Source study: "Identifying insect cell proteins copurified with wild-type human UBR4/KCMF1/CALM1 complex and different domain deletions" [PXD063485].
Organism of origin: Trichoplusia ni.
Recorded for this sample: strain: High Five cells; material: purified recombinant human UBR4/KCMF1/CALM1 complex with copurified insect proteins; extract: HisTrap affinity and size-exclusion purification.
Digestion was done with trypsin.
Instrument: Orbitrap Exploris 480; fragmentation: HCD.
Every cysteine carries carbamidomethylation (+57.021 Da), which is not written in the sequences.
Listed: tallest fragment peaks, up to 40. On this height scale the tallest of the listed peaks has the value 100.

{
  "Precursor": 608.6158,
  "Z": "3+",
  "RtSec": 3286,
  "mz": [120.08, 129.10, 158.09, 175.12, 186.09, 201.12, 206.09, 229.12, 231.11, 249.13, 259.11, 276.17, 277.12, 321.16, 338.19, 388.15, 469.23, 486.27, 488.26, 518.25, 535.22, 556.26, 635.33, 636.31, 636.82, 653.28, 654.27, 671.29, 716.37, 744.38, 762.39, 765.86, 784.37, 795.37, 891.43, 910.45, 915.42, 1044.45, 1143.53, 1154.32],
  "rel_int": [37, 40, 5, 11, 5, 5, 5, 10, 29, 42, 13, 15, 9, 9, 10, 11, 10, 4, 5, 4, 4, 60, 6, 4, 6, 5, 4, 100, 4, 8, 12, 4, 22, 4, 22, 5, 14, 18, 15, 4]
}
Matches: {"EFEFKVEMIDSMYR": "99%"}
Formula: C82H122N18O25S2; Calculated mass: 1822.8270 Da; Precursor error: -0.8 ppm; Intensity explained: 80%; Cleavages seen: 11 of 13; Neutral mass: 1822.826 Da
Peak identities: 120.08 [Imm-F]; 158.09 [y1-NH3]; 175.12 [y1]; 201.12 [internal-VE-CO]; 229.12 [internal-VE]; 249.13 [a2]; 259.11 [b2-H2O]; 276.17 [internal-FK]; 277.12 [b2]; 321.16 [y2-NH3]; 338.19 [y2]; 388.15 [b3-H2O]; 469.23 [y3]; 488.26 [internal-KVEM]; 535.22 [b4-H2O]; 556.26 [y4]; 636.31 [y10^2]; 636.82 [y10^2 13C]; 653.28 [y5-H2O]; 654.27 [y5-NH3]; 671.29 [y5]; 762.39 [b6-H2O]; 765.86 [y12-NH3^2]; 784.37 [y6]; 891.43 [b7-H2O]; 915.42 [y7]; 1044.45 [y8]; 1143.53 [y9]